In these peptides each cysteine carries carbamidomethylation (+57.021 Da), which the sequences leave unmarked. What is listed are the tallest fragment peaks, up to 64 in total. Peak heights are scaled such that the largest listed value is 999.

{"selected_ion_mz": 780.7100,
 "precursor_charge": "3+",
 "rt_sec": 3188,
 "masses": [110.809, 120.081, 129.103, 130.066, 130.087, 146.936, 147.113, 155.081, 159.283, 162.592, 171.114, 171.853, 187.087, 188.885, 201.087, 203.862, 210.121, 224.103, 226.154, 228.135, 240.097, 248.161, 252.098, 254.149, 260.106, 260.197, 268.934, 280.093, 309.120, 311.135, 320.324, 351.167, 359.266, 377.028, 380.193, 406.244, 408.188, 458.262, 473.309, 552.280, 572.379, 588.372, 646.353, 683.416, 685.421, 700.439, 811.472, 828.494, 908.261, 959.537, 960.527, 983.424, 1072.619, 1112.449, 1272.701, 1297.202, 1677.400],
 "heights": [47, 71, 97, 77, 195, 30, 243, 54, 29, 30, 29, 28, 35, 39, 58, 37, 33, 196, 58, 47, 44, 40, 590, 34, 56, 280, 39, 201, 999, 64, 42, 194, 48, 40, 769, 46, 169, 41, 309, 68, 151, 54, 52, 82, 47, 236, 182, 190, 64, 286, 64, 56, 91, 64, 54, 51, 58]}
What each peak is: [(147.113, "y1"), (260.197, "y2"), (359.266, "y3"), (473.309, "y4"), (572.379, "y5"), (700.439, "y6"), (828.494, "y7"), (959.537, "y8"), (1072.619, "y9"), (1272.701, "y11"), (311.135, "b3"), (129.103, "y1-H2O"), (130.087, "y1-NH3"), (683.416, "y6-NH3"), (811.472, "y7-NH3"), (254.149, "int PGV")]
Peptide matches:
#1 (+42.01)-NPGVGNGDDEAAELMQQVNVLK, very strong
Chemical formula: C97H158N28O37S
Precursor error: +0.8 ppm
Intensity explained: 35%
Cleavages seen: 11 of 21
Precursor neutral mass: 2339.108 Da

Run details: The sample analysed here came from Homo sapiens. The enzyme used for digestion was trypsin. Fragmentation = HCD.